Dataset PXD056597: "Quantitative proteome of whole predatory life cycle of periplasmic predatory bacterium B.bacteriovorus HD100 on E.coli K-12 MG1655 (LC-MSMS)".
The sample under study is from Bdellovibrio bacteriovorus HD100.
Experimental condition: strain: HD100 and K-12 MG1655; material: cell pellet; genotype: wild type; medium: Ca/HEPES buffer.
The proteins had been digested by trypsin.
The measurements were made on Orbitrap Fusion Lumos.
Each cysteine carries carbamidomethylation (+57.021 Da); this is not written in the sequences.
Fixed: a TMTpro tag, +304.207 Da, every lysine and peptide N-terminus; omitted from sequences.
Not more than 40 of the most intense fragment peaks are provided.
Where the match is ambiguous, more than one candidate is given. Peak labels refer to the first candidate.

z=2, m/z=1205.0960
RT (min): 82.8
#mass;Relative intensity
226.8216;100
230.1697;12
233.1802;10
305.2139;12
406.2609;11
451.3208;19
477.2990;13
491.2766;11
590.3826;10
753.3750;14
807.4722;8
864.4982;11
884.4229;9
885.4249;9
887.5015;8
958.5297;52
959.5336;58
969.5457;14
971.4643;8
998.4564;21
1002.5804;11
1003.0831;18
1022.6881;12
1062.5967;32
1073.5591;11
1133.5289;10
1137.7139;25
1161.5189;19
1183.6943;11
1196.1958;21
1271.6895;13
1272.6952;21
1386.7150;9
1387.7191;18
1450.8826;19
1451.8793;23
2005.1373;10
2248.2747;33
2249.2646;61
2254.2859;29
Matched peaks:
y1 +K	451.3208
y4 +PQM	807.4722
y5 +G	864.4982
y7 +PT	1062.5967
b2 +AD	491.2766
b4 +FD	753.3750
b5 +M	884.4229
b6 +N	998.4564
b7 +Y	1161.5189
a7	1133.5289
intact tag	305.2139
b5 isotope	885.4249
Top hit: ADFDMNYWPTGPQMK
Certainty: 0.99
Modifications: only the fixed ones | Calculated monoisotopic mass: 2408.1790 Da | Mass error: -0.7 ppm | Backbone bonds with an ion: 9 of 14 | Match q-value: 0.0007 | Measured neutral mass: 2408.177 Da | Order taken from the database: A1-D2, F3-D4, P9-T10, P12-M14
Apparently also in the isolation window: TALKDVVDAATNEVVVR, charge 2, m/z 1204.71; its peaks: b2 477.2990, b3 590.3826, y8 887.5015, y9 958.5297, b4 1022.6881, y10 1073.5591, b5 1137.7139, y12 1271.6895, b8 1450.8826